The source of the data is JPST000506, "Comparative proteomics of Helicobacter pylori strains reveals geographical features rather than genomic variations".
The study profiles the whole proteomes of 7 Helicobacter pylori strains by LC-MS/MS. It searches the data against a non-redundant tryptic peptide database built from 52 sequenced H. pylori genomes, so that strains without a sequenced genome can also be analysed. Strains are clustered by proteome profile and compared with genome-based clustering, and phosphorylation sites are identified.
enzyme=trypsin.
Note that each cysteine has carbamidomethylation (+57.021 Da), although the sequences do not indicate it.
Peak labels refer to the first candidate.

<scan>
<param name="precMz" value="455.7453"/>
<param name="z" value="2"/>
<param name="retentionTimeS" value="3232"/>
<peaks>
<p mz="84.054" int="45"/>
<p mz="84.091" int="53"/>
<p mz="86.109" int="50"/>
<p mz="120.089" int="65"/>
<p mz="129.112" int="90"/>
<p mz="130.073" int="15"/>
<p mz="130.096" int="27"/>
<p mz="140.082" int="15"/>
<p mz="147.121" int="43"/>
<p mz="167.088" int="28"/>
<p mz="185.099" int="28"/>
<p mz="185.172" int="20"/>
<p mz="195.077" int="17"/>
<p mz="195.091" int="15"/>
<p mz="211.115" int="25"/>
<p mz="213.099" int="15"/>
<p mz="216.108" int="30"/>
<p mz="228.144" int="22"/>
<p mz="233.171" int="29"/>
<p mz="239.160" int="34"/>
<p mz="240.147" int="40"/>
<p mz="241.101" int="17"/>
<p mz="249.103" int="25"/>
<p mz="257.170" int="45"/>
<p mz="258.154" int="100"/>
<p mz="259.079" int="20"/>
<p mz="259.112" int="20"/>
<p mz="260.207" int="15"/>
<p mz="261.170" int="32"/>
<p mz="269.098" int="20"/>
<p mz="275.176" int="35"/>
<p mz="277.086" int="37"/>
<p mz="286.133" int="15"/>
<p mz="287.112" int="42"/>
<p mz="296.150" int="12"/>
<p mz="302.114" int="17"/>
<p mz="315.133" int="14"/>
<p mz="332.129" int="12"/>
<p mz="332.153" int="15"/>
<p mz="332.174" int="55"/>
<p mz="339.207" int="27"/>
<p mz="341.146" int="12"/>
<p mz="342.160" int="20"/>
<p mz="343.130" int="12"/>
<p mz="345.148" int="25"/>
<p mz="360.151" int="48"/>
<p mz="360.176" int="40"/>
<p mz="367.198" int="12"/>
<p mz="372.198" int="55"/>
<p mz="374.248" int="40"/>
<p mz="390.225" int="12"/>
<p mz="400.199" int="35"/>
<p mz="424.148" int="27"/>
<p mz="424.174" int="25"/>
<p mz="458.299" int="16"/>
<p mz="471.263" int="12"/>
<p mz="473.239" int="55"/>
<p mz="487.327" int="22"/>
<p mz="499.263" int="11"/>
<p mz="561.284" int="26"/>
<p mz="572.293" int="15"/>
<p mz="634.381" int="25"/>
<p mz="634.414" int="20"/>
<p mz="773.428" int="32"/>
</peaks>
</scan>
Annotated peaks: 275.176 y2 | 487.327 y4 | 634.381 y5 | 277.086 b2 | 424.148 b3 | 259.079 b2-H2O | 473.239 b4-CH4SO
Candidate: M[Oxidation]EFLVQK
Confidence: 0.85
Formula: C41H67N9O12S
Error: +14.3 ppm
Matched intensity: 12%